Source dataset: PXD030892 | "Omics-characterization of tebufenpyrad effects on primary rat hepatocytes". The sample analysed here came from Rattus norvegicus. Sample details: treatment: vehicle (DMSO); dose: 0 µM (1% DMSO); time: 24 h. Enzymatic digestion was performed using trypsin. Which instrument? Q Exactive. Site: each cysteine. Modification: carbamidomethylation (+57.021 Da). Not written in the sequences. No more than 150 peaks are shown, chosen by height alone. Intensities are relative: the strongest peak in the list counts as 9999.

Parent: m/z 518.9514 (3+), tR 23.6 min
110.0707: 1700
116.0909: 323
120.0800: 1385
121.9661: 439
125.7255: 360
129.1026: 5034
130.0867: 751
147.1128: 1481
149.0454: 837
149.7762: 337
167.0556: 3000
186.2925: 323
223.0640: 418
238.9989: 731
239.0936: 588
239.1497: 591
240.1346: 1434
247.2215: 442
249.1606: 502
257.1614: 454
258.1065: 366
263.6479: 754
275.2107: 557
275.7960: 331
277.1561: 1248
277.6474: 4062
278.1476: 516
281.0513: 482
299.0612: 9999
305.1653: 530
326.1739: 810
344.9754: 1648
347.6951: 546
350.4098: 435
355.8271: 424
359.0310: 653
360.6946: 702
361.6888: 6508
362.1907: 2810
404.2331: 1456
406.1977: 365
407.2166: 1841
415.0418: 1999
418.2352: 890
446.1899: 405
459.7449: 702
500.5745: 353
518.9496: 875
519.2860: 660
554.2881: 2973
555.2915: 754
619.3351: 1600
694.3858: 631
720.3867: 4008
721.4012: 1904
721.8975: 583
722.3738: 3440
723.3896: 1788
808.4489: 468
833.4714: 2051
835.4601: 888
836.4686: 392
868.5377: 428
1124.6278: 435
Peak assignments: y1+ (147.1128), y2+ (275.2107), y5+ (619.3351), y6+ (720.3867), y6++ (360.6946), y7+ (833.4714), y12++ (721.4012), b3+ (407.2166), b4+ (554.2881), b4++ (277.6474), b5++ (326.1739), b6+ (722.3738), b6++ (361.6888), b7+ (835.4601), b7++ (418.2352), y1-H2O+ (129.1026), y1-NH3+ (130.0867), b8-H2O++ (459.7449), prec+++ (518.9496), internal QK (257.1614), internal TSEQ (446.1899), immonium H (110.0707), immonium F (120.0800), b4++ 13C (278.1476), b6++ 13C (362.1907), prec+++ 13C (519.2860), b4+ 13C (555.2915), y12++ 13C (721.8975), b7+ 13C (836.4686)
Putative IDs:
#1 (+42.01)-AHRFPALTSEQKK (0.99)
Modified residues: acetylation on the N-terminus
Elemental formula: C69H111N21O20
Mass error: +0.6 ppm
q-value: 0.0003
Taxon: Rattus norvegicus